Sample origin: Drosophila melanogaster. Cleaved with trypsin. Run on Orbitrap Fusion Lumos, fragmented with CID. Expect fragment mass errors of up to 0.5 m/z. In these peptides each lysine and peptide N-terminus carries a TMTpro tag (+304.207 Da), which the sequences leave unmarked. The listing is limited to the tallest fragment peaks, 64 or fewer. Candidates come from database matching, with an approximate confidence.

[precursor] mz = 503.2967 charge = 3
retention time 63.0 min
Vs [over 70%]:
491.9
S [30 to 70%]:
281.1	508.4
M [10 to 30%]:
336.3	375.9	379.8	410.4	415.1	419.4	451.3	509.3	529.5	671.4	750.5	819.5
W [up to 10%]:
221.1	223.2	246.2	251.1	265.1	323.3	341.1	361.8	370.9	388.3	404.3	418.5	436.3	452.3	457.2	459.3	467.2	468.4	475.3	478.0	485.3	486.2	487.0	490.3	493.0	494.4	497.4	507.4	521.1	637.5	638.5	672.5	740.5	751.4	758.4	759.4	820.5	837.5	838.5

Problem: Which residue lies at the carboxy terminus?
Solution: Lysine, i.e. K.

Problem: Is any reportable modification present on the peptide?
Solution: None to report.

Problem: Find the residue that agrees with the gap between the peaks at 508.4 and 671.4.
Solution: It works out to 163.0, which fits tyrosine (Y) (residue mass 163.1).

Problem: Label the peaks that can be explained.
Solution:
451.3,y1
508.4,y2
671.4,y3
336.3,y3^2
758.4,y4
379.8,y4^2
637.5,b3
750.5,b4
375.9,b4^2
837.5,b5
419.4,b5^2
529.5,b7^2
819.5,b5-H2O
410.4,b5-H2O^2
491.9,b6-H2O^2
497.4,parent-H2O^3
452.3,y1+i
509.3,y2+i
638.5,b3+i
672.5,y3+i
751.4,b4+i
759.4,y4+i
838.5,b5+i

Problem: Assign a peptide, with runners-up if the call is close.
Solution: GQFISYGK
Conf.: 99%
Other possibilities: none close

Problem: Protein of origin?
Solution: Kazachoc, isoform G (kcc, A0A0B4LGD3), residues 349 to 356.

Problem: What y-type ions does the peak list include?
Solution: y1, y2, y3 and y4.

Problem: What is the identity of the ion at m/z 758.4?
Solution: m/z 758.4 is due to y4, that is, the last 4 residues (SYGK), charge 1+.

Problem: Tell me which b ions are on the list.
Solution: b3, b4, b5 and b7.